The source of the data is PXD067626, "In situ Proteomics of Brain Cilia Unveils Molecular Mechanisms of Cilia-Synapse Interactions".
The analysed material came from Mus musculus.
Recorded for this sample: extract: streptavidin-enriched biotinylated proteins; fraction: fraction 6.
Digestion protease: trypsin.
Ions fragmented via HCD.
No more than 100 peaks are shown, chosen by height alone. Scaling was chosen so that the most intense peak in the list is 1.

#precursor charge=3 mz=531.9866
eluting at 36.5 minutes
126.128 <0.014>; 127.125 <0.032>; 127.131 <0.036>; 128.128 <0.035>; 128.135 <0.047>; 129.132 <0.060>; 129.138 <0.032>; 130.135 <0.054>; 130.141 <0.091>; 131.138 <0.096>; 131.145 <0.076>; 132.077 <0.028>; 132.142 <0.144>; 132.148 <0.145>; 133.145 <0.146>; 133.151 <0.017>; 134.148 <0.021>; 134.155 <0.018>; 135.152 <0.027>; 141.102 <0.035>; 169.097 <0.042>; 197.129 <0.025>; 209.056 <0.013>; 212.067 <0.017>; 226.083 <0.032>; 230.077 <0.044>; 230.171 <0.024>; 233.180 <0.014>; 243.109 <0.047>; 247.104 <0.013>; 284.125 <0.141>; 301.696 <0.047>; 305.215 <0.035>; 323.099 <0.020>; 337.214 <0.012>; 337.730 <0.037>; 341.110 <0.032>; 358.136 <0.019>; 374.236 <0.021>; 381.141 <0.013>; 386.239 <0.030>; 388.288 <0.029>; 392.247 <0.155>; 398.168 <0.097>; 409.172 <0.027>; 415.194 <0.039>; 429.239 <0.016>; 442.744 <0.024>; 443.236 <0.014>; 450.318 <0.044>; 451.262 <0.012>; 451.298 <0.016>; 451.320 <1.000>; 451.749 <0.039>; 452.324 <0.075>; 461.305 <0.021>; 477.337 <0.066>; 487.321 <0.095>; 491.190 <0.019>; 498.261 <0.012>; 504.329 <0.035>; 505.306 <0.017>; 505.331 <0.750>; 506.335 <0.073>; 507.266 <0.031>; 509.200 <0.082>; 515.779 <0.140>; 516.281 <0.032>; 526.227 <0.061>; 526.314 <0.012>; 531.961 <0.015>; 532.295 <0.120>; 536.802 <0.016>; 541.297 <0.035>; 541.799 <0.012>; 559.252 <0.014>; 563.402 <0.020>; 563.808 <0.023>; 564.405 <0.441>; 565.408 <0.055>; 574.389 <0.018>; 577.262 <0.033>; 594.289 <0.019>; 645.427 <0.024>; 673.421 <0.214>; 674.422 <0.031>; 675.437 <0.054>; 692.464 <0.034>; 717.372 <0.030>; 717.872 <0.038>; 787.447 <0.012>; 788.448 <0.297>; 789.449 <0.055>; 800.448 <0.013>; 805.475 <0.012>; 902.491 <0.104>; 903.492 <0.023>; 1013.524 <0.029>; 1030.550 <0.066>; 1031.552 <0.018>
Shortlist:
* (+304.21)-SIPADNQIK(+304.21), 99%
PTMs: a TMTpro tag on the N-terminus and a TMTpro tag on K9; Chemical formula: C58[13C]14H122N14[15N]4O21; Monoisotopic mass: 1592.9383 Da; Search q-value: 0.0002; Protein match: NAD(P)H dehydrogenase [quinone] 1 (Nqo1, Q64669); Protein's organism: Mus musculus
Peak assignments: 126.128 [reporter ion]; 127.125 [reporter ion]; 127.131 [reporter ion]; 128.128 [reporter ion]; 128.135 [reporter ion]; 129.132 [reporter ion]; 129.138 [reporter ion]; 130.135 [reporter ion]; 130.141 [reporter ion]; 131.138 [reporter ion]; 131.145 [reporter ion]; 132.142 [reporter ion]; 132.148 [reporter ion]; 133.145 [reporter ion]; 133.151 [reporter ion]; 134.148 [reporter ion]; 134.155 [reporter ion]; 135.152 [reporter ion]; 141.102 [int. PA-CO]; 169.097 [int. PA]; 230.077 [int. DN]; 243.109 [int. NQ]; 284.125 [int. PAD]; 305.215 [whole tag]; 358.136 [int. DNQ]; 392.247 [b1]; 398.168 [int. PADN]; 451.320 [y1]; 452.324 [y1 isotope]; 477.337 [a2]; 487.321 [b2-H2O]; 505.331 [b2]; 506.335 [b2 isotope]; 526.227 [int. PADNQ]; 526.314 [prec-NH3³⁺]; 536.802 [y7-NH3²⁺]; 564.405 [y2]; 565.408 [y2 isotope]; 574.389 [a3]; 645.427 [a4]; 673.421 [b4]; 674.422 [b4 isotope]; 675.437 [y3-NH3]; 692.464 [y3]; 788.448 [b5]; 789.449 [b5 isotope]; 902.491 [b6]; 903.492 [b6 isotope]; 1013.524 [b7-NH3]; 1030.550 [b7]; 1031.552 [b7 isotope]